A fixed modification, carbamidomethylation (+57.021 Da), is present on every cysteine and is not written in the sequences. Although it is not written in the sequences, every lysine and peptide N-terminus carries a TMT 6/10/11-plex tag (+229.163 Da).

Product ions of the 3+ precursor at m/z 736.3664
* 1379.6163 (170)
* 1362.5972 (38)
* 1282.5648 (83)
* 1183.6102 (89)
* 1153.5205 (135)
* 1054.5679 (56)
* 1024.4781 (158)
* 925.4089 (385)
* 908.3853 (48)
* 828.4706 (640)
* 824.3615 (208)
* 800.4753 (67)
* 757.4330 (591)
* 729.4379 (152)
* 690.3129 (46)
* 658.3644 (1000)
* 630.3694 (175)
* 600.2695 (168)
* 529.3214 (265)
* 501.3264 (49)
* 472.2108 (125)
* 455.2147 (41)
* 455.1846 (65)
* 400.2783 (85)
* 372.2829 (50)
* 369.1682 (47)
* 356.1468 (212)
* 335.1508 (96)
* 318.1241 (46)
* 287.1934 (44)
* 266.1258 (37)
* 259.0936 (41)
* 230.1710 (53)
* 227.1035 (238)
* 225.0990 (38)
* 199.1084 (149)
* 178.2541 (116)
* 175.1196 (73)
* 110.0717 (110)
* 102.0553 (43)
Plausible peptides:
1. GLEEVAPEEVTSHQHCR (secure)
Mods: only the fixed ones
Formula: C89[13C]4H148N27[15N]O32S
Theoretical neutral mass: 2206.0640 Da
Precursor error: +6.1 ppm
Cleavages seen: 16 of 16
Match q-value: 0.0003
Taxon: Desulfitobacterium hafniense
Observed mass: 2206.077 Da
Order not shown by the fragments: none
Annotated peaks:
* 1379.6163 (170) (y11)
* 1362.5972 (38) (y11-17)
* 1282.5648 (83) (y10)
* 1183.6102 (89) (b9)
* 1153.5205 (135) (y9)
* 1054.5679 (56) (b8)
* 1024.4781 (158) (y8)
* 925.4089 (385) (y7)
* 908.3853 (48) (y7-17)
* 828.4706 (640) (b6)
* 824.3615 (208) (y6)
* 800.4753 (67) (a6)
* 757.4330 (591) (b5)
* 729.4379 (152) (a5)
* 690.3129 (46) (y11^2)
* 658.3644 (1000) (b4)
* 630.3694 (175) (a4)
* 600.2695 (168) (y4)
* 529.3214 (265) (b3)
* 501.3264 (49) (a3)
* 472.2108 (125) (y3)
* 455.2147 (41) (internal PEEV)
* 455.1846 (65) (y3-17)
* 400.2783 (85) (b2)
* 372.2829 (50) (a2)
* 369.1682 (47) (y5^2)
* 356.1468 (212) (internal PEE)
* 335.1508 (96) (y2)
* 318.1241 (46) (y2-17)
* 287.1934 (44) (b1)
* 266.1258 (37) (internal HQ)
* 259.0936 (41) (internal EE)
* 230.1710 (53) (tag ion)
* 227.1035 (238) (internal PE)
* 225.0990 (38) (internal SH)
* 199.1084 (149) (internal PE-28)
* 178.2541 (116) (?)
* 175.1196 (73) (y1)
* 110.0717 (110) (imm H)
* 102.0553 (43) (imm E)

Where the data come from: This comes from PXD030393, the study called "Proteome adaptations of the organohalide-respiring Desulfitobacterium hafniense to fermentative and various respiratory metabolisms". Material from Desulfitobacterium hafniense DCB-2 was analysed. Sample details: strain: DCB-2; material: cells; extract: OFF-Gel peptide fraction; fraction: 03. enzyme=trypsin. Spectra from Orbitrap Fusion Lumos, fragmentation method HCD.